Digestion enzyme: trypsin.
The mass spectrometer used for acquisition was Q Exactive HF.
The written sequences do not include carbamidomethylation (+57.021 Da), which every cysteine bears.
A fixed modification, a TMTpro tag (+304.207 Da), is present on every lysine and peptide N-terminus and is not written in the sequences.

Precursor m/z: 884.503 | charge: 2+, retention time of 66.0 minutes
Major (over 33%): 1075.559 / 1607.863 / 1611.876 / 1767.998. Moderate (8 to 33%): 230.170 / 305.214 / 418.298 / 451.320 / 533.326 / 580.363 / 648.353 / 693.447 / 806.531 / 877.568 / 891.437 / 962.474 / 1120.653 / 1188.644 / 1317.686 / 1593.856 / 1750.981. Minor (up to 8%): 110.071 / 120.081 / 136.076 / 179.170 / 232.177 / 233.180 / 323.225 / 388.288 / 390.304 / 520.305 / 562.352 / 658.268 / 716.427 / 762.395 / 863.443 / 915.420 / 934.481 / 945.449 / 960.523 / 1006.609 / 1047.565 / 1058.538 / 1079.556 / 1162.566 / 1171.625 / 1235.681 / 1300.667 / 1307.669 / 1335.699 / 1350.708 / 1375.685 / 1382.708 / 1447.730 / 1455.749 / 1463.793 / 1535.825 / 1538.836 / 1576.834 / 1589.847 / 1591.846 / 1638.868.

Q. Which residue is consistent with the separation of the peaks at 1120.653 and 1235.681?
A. Spacing 115.028 -> aspartate (D), residue mass 115.027.

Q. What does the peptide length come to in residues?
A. A total of 10 residues.

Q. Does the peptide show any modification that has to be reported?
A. None.

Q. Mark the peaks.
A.
y1 +K	451.320
y2 +E	580.363
y3 +I	693.447
y4 +L	806.531
y5 +A	877.568
y6 +E	1006.609
y7 +N	1120.653
y8 +D	1235.681
y9 +D	1350.708
b1 +L	418.298
b2 +D	533.326
b3 +D	648.353
b4 +N	762.395
b5 +E	891.437
b6 +A	962.474
b7 +L	1075.559
b8 +I	1188.644
b9 +E	1317.686
y2-H2O	562.352
b6-NH3	945.449
b7-NH3	1058.538
b8-NH3	1171.625
b9-NH3	1300.667
a1	390.304
a5	863.443
a6	934.481
a7	1047.565
precursor	1767.998
whole tag	305.214

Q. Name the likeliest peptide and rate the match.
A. LDDNEALIEK
Confidence: 0.99

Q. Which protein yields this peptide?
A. Signal recognition particle subunit SRP54 (Srp54, Q6AYB5), residues 312 to 321; number of other genes with the same peptide: 1.

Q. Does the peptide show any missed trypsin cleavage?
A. Missed sites: 0.